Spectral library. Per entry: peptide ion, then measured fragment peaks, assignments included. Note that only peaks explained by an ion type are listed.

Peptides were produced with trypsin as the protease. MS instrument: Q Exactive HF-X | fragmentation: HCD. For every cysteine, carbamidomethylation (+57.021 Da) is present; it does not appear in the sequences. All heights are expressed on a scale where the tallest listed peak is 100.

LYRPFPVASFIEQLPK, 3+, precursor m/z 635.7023
<peaks>
101.073/10 immonium Q
120.083/100 immonium F
129.104/14 y1-H2O
136.077/21 immonium Y
147.115/16 y1
217.137/17 b3++
244.169/72 y2
339.196/16 b5++
357.256/17 y3
371.197/28 internal-IEQ
387.724/62 b6++
433.260/11 b3
437.260/13 b7++
472.777/12 b8++
485.314/14 y4
614.360/50 y5
677.386/95 b5
727.446/60 y6
873.514/35 b7
874.517/37 y7
916.554/14 a8
944.542/33 b8
961.548/34 y8
1013.573/22 b9-H2O
1031.581/19 b9
1032.581/38 y9
1178.647/13 b10
</peaks>
Chance of being right: 99%

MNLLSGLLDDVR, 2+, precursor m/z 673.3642
<peaks>
104.055/20 immonium M
173.131/3 internal-LS-CO
175.121/6 y1
199.183/8 internal-LL-CO
200.142/5 internal-NL-CO
201.126/3 internal-LS
218.098/5 a2
227.178/4 internal-LL
228.138/6 internal-NL
229.067/7 b2-NH3
229.121/8 internal-LD
246.094/100 b2
258.148/25 internal-LSG
274.191/39 y2
331.183/5 a3
341.169/2 b3-H2O
341.223/4 internal-NLL
342.153/3 b3-NH3
359.179/65 b3
389.218/8 y3
444.268/3 a4
455.240/2 b4-NH3
472.264/3 b4
504.247/7 y4
617.333/14 y5
730.419/7 y6
787.441/37 y7
856.458/3 y8-H2O
874.474/100 y8
969.541/3 y9-H2O
987.559/48 y9
1100.646/16 y10
</peaks>
Chance of being right: 90%

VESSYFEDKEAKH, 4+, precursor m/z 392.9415
<peaks>
102.057/15 immonium E
110.073/41 immonium H
120.083/85 immonium F
136.078/96 immonium Y
156.079/100 y1
201.126/24 a2
229.121/27 b2
355.215/7 y3
364.194/13 y6++
385.175/10 b4-H2O
419.712/23 y7-H2O++
428.717/15 y7++
502.252/34 y8++
583.783/8 y9++
627.307/8 y10++
727.383/9 y6
</peaks>
Chance of being right: 99%

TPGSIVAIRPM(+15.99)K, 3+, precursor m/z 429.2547
<peaks>
129.104/77 y1-H2O
130.088/23 y1-NH3
147.115/28 y1
171.115/38 a2
199.111/15 b2
327.207/16 y3-CH4SO
391.206/9 y3
395.571/100 y11+++
415.755/22 y7++
438.246/9 b5-H2O
472.301/9 y8++
512.326/13 y10-CH4SO++
544.325/36 y10++
547.313/17 y4
660.397/22 y5
667.436/19 y6-CH4SO
731.432/50 y6
766.504/13 y7-CH4SO
830.503/34 y7
</peaks>
Chance of being right: 99%

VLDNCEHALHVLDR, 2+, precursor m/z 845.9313
<peaks>
175.121/100 y1
185.167/9 a2
213.162/10 b2
290.150/8 y2
403.235/16 y3
502.300/13 y4
625.317/5 y10++
639.364/25 y5
682.340/27 y11++
739.854/26 y12++
752.454/19 y6
796.402/9 y13++
823.492/17 y7
836.936/9 parent-H2O++
837.425/20 parent-NH3++
868.375/9 b7
939.409/10 b8
960.551/18 y8
1052.500/10 b9
1089.589/7 y9
1189.557/8 b10
1249.612/4 y10
1288.619/6 b11
1516.744/6 b13
</peaks>
Chance of being right: 99%